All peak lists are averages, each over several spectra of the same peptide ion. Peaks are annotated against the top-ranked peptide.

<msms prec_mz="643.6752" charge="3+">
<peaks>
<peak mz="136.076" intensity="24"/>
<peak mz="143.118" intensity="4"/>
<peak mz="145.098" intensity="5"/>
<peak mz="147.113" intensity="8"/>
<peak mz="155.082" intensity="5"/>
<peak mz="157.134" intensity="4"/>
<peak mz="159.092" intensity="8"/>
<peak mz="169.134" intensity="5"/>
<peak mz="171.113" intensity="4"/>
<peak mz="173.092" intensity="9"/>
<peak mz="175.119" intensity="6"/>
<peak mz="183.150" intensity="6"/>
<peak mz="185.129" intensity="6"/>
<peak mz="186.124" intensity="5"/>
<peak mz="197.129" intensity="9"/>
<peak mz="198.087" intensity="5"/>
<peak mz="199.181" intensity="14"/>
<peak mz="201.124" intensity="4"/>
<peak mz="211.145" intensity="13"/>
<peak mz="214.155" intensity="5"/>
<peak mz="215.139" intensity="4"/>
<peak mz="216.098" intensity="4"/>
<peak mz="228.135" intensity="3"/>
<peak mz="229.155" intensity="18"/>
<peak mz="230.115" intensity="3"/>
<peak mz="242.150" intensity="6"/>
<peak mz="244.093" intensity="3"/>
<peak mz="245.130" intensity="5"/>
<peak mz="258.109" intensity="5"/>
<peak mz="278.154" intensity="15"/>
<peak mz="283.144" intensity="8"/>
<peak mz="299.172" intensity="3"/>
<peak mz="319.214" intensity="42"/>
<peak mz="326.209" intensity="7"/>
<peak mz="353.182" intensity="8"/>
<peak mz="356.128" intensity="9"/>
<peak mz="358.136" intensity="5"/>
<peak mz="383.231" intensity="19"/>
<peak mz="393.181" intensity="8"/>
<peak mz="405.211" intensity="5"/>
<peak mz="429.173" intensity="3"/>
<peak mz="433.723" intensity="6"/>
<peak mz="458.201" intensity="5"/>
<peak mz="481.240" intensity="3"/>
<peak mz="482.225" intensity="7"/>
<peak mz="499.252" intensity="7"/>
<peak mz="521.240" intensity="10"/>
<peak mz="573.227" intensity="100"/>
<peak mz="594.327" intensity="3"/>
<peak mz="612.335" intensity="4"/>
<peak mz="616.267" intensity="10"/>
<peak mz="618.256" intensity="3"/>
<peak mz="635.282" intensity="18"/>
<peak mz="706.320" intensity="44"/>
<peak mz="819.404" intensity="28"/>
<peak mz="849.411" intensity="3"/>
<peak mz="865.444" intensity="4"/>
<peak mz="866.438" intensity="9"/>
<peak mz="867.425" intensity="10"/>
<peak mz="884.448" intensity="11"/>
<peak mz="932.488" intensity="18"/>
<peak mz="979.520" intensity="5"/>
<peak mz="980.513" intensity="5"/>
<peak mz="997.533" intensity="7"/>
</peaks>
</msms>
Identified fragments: 147.113 (y1), 278.154 (y2), 393.181 (y3), 521.240 (y5), 635.282 (y6), 706.320 (y7), 819.404 (y8), 932.488 (y9), 242.150 (b2), 499.252 (b4), 612.335 (b5), 884.448 (b8), 997.533 (b9), 618.256 (y6-NH3), 353.182 (b3-NH3), 481.240 (b4-H2O), 482.225 (b4-NH3), 594.327 (b5-H2O), 866.438 (b8-H2O), 867.425 (b8-NH3), 979.520 (b9-H2O), 980.513 (b9-NH3), 214.155 (a2), 244.093 (int GAD), 299.172 (int IAN), 358.136 (int NGAD)
Top candidate: QIQEINTGILIANGADMK, 99%
Modifications: none | Calculated mass: 1928.0037 Da | Explained intensity: 39% | Backbone bonds with an ion: 12 of 17 | Protein match: Bifunctional protein GlmU (glmU, P0ACC7) | Organism: Escherichia coli

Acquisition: The sample material stems from Escherichia coli. Spectra were acquired by HCD fragmentation.